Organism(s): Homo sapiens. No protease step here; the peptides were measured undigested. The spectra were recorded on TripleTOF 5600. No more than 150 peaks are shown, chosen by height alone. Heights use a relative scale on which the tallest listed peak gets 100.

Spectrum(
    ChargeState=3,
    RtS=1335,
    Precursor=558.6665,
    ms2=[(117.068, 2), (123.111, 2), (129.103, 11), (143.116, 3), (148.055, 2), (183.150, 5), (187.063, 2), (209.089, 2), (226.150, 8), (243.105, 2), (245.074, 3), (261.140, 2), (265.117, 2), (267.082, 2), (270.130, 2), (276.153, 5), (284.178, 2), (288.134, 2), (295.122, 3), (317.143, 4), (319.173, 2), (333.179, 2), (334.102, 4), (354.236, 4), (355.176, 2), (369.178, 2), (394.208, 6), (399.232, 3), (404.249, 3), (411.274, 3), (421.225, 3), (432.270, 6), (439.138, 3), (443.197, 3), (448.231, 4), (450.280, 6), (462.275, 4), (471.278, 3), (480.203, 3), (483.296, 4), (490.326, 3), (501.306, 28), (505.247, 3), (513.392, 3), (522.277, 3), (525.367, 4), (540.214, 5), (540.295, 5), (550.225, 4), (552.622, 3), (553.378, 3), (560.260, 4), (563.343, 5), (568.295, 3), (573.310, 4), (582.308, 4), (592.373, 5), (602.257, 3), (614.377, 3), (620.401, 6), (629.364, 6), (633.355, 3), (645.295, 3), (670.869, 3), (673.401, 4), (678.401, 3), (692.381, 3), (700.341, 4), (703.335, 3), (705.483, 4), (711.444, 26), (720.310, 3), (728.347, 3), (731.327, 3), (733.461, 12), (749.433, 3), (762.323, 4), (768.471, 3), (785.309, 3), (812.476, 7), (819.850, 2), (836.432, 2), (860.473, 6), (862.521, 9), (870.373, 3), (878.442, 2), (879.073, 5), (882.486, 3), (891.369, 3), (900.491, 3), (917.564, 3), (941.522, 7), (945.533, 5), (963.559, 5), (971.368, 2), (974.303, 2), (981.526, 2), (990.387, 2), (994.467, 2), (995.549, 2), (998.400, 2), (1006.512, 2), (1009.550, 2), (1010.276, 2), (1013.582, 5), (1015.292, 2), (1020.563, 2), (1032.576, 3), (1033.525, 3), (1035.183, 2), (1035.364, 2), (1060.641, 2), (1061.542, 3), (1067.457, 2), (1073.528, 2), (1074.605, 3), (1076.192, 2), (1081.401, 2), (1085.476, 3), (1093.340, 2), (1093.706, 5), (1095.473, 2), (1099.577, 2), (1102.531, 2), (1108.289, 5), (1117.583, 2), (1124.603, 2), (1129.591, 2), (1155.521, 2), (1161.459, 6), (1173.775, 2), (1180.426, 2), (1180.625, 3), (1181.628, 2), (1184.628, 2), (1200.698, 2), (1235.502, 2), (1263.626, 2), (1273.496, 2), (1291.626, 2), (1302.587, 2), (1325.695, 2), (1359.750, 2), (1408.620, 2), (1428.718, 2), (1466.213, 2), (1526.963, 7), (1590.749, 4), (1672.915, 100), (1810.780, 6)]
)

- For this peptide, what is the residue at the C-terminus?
  Glutamate, i.e. E.

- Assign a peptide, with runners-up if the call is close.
  (-17.03)-QPKLLGIETPLPKKE 99%

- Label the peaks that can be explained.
  - 148.055: y1+
- 209.089: b2+
- 276.153: y2+
- 319.173: b3-H2O+
- 404.249: y3+
- 432.270: b4-H2O+
- 450.280: b4+
- 462.275: y8-H2O++
- 471.278: y8++
- 483.296: y4-H2O+
- 501.306: y4+
- 522.277: b10-NH3++
- 563.343: b5+
- 614.377: y5+
- 620.401: b6+
- 711.444: y6+
- 733.461: b7+
- 812.476: y7+
- 862.521: b8+
- 941.522: y8+
- 945.533: b9-H2O+
- 963.559: b9+
- 1060.641: b10+
- 1526.963: b14+